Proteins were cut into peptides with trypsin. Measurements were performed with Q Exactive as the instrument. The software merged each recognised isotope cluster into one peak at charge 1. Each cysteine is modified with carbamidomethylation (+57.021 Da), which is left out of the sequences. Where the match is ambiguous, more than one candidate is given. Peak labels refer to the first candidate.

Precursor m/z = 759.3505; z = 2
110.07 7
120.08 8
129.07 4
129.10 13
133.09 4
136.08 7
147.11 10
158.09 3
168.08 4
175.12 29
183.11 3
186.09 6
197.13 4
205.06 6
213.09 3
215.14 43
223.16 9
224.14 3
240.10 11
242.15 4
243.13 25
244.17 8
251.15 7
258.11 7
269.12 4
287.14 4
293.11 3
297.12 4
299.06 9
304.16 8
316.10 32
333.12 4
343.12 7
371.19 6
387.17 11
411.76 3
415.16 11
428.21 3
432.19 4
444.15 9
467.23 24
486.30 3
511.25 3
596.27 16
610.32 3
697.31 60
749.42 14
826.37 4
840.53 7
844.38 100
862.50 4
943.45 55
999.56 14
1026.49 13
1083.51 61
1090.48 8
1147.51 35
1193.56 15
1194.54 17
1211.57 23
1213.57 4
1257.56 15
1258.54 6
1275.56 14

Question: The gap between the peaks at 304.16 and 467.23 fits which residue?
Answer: Gap 163.07: tyrosine (Y), residue mass 163.06.

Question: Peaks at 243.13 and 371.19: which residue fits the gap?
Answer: That is a gap of 128.06, so it matches glutamine (Q) (residue mass 128.06).

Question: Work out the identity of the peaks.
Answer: y(1)+ +R at 175.12, y(2)+ +E at 304.16, y(3)+ +Y at 467.23, y(4)+ +E at 596.27, y(5)+ +T at 697.31, y(6)+ +F at 844.38, y(7)+ +V at 943.45, y(8)+ +M(ox) at 1090.48, y(9)+ +G at 1147.51, y(10)+ +Q at 1275.56, b(2)+ +LE at 243.13, b(3)+ +Q at 371.19, b(4)+ +G at 428.21, y(1)-NH3+ at 158.09, y(2)-NH3+ at 287.14, y(6)-H2O+ at 826.37, y(8)-CH4SO+ at 1026.49, y(9)-CH4SO+ at 1083.51, y(10)-CH4SO+ at 1211.57, y(10)-H2O+ at 1257.56, y(10)-NH3+ at 1258.54, b(5)-CH4SO+ at 511.25, b(6)-CH4SO+ at 610.32, a(2)+ at 215.14, QG internal at 186.09, GM(ox) internal at 205.06, EQ-H2O internal at 240.10, EQ internal at 258.11, EY internal at 293.11, QGM(ox) internal at 333.12, QGM(ox)V internal at 432.19, imm. F at 120.08, imm. Y at 136.08

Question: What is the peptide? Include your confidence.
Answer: LEQGM(ox)VFTEYER (confidence 0.99)

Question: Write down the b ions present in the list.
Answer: b2, b3 and b4.

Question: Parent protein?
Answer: Tyrosine-protein phosphatase non-receptor type 21 (PTPN21, Q16825, Homo sapiens), residues 891 to 902 (not unique: other genes encoding it, 1).

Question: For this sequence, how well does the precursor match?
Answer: The error is -0.2 ppm relative to the theoretical m/z of 759.3507.

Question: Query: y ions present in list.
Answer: y1, y2, y3, y4, y5, y6, y7, y8, y9 and y10.